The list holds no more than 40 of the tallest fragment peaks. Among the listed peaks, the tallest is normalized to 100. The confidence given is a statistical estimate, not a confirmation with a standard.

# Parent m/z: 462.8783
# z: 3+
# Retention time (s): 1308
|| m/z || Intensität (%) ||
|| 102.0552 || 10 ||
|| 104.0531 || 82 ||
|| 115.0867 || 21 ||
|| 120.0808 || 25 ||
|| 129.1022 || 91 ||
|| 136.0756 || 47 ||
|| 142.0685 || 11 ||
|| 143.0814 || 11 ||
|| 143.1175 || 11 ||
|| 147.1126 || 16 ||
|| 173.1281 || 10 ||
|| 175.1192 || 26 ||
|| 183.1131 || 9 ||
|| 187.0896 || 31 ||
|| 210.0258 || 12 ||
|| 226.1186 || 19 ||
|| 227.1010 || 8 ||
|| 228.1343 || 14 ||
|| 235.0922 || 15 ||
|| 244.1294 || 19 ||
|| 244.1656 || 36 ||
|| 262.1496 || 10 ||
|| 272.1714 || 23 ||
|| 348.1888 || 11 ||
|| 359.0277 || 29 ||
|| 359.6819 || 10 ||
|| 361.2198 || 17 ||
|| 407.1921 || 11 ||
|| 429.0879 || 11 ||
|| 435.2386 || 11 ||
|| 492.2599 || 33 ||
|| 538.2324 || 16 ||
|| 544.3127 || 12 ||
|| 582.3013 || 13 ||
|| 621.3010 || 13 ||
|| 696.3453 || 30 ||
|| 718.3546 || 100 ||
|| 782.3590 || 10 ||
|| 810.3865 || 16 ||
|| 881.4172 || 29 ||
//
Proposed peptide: MMDKYPEMVSR
Estimated probability: 99%
Modified residues: none
Calculated mass: 1385.6142 Da
Error: -0.8 ppm
Intensity explained: 48%
Backbone bonds with an ion: 7 of 10
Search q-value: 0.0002
Source protein: Mast cell carboxypeptidase A (CPA3, P15088)
Protein positions: 132-142
Taxon: Homo sapiens
Measured neutral mass: 1385.613 Da
Peak identities:
102.0552,Imm-E
104.0531,Imm-M
136.0756,Imm-Y
175.1192,y1
227.1010,int(PE)
235.0922,a2
244.1294,int(DK)
262.1496,y2
359.6819,y6^2
361.2198,y3
407.1921,int(DKY)
492.2599,y4
538.2324,int(MDKY)
621.3010,y5
718.3546,y6
881.4172,y7

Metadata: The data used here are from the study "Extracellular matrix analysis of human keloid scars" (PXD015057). The sample derives from Homo sapiens. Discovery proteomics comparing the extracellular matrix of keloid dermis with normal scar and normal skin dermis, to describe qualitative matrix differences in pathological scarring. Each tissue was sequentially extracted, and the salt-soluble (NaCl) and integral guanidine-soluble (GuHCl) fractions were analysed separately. Conditions of this sample: material: dermis (de-epithelialized skin); extract: 0.5 M sodium chloride (loosely bound ECM fraction). Proteolysis was carried out with trypsin. The spectra were recorded on Q Exactive.